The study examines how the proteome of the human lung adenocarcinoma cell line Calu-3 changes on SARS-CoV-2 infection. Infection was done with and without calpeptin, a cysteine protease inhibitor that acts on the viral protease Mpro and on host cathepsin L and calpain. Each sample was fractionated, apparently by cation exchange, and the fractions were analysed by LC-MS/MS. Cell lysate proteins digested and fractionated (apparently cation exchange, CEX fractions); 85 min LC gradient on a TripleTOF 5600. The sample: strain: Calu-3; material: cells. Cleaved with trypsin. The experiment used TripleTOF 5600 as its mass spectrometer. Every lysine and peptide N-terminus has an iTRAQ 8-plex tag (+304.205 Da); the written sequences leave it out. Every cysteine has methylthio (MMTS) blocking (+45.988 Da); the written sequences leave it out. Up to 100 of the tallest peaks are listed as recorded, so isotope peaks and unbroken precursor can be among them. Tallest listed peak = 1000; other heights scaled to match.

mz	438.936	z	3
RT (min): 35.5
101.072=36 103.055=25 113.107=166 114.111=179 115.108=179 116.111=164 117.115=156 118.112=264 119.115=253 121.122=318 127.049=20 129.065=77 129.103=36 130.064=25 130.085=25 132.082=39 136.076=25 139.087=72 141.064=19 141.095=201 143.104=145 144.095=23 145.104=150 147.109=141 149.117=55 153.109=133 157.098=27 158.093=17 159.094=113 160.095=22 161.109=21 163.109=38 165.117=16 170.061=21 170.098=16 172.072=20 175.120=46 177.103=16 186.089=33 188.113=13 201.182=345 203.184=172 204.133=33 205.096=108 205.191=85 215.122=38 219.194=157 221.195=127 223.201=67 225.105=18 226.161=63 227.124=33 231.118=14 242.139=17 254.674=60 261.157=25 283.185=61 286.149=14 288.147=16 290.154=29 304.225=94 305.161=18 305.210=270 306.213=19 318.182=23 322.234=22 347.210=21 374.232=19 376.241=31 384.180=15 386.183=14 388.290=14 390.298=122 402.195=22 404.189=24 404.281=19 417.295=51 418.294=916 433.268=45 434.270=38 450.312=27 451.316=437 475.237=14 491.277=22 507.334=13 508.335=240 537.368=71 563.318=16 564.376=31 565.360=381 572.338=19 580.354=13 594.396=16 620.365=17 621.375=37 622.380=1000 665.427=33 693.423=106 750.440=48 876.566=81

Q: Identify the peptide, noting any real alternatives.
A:
1. LFGAGGGK (near certain, 98%)

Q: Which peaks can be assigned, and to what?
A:
101.072  GA-CO internal
113.107  tag reporter
114.111  tag reporter
115.108  tag reporter
116.111  tag reporter
117.115  tag reporter
118.112  tag reporter
119.115  tag reporter
121.122  tag reporter
129.065  GA internal
172.072  GGG internal
177.103  FG-CO internal
205.096  FG internal
226.161  y1 2+
254.674  y2 2+
283.185  y3 2+
305.210  tag ion
306.213  tag ion isotope
347.210  y5 2+
390.298  a1
418.294  b1
433.268  precursor-NH3 3+
451.316  y1
508.335  y2
537.368  a2
565.360  b2
594.396  a3
622.380  b3
665.427  a4
693.423  b4
750.440  b5

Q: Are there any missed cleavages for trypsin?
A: No site was missed.

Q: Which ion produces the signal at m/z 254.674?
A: m/z 254.674 is due to y2 2+, that is, the last 2 residues (GK), charge 2+.